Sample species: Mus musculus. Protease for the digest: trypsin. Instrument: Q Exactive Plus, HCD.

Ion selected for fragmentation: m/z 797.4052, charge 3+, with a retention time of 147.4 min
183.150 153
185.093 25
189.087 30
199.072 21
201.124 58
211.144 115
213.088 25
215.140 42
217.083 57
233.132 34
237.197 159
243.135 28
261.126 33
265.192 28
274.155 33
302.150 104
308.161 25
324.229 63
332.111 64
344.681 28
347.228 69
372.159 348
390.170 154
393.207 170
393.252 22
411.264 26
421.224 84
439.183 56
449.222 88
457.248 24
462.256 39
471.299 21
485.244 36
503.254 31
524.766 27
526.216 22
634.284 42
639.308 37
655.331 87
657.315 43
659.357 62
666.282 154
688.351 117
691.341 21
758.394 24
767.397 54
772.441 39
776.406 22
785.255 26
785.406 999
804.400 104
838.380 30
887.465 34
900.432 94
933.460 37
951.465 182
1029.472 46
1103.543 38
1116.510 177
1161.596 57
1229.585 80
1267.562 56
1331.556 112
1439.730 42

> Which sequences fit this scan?
1. ELM(ox)LPGFFPLLSEDPPEDSLK (very high)

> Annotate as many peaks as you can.
347.228 y3, 462.256 y4, 688.351 y6, 344.681 y6^2+, 785.406 y7, 393.207 y7^2+, 900.432 y8, 1029.472 y9, 1116.510 y10, 1229.585 y11, 1439.730 y13, 243.135 b2, 390.170 b3, 503.254 b4, 804.400 b7, 951.465 b8, 1161.596 b10, 767.397 y7-H2O, 372.159 b3-H2O, 485.244 b4-H2O, 887.465 b8-CH4SO, 933.460 b8-H2O, 215.140 a2, 776.406 a7, 183.150 LP-CO internal, 185.093 DP-CO internal, 189.087 SE-CO internal, 199.072 SE-H2O internal, 201.124 LS internal, 211.144 LP internal, 213.088 DP internal, 217.083 SE internal, 233.132 LM(ox)-CO internal, 261.126 LM(ox) internal, 302.150 PGF internal, 324.229 PLL internal, 332.111 SED internal, 411.264 PLLS internal, 439.183 EDPP internal, 449.222 PGFF internal, 471.299 FPLL internal, 526.216 PPEDS internal, 655.331 PLLSED internal, 659.357 PGFFPL internal

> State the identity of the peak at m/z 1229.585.
It is y11 at m/z 1229.585: the last 11 residues (LSEDPPEDSLK), charge 1+.